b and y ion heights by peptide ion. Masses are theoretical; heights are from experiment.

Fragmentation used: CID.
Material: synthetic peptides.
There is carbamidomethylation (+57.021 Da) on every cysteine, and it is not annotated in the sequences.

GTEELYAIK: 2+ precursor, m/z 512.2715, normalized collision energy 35
877.430 73 [b8]
865.467 76 [y7]
764.346 20 [b7]
736.424 58 [y6]
693.309 23 [b6]
607.381 34 [y5]
530.246 29 [b5]
494.297 100 [y4]
483.761 7 [y8^2]
433.237 43 [y7^2]
417.162 12 [b4]
331.234 44 [y3]
288.119 5 [b3]
260.197 14 [y2]
159.076 9 [b2]
147.113 7 [y1]

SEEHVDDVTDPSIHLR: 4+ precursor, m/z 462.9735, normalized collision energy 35
911.374 9 [b8]
812.306 9 [b7]
722.431 6 [y6]
697.279 2 [b6]
656.270 2 [b12^2]
634.318 3 [y11^2]
625.378 4 [y5]
587.952 4 [y15^3]
582.252 5 [b5]
576.804 7 [y10^2]
564.228 32 [b10^2]
558.925 2 [b15^3]
544.937 39 [y14^3]
519.291 5 [y9^2]
506.715 4 [b9^2]
501.923 1 [y13^3]
483.183 2 [b4]
469.756 8 [y8^2]
456.191 7 [b8^2]
425.262 6 [y3]
419.233 8 [y7^2]
406.656 5 [b7^2]
361.719 100 [y6^2]
349.143 3 [b6^2]
346.124 1 [b3]
313.507 3 [y8^3]
288.203 2 [y2]
217.082 9 [b2]

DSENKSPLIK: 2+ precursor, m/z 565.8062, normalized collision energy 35
984.500 19 [b9]
928.546 3 [y8]
871.416 14 [b8]
799.504 26 [y7]
758.332 1 [b7]
685.461 9 [y6]
661.279 7 [b6]
574.247 2 [b5]
557.366 100 [y5]
508.293 67 [y9^2]
470.334 14 [y4]
464.777 5 [y8^2]
446.152 3 [b4]
436.211 1 [b8^2]
400.255 13 [y7^2]
373.281 2 [y3]
332.109 12 [b3]
260.197 6 [y2]
203.066 2 [b2]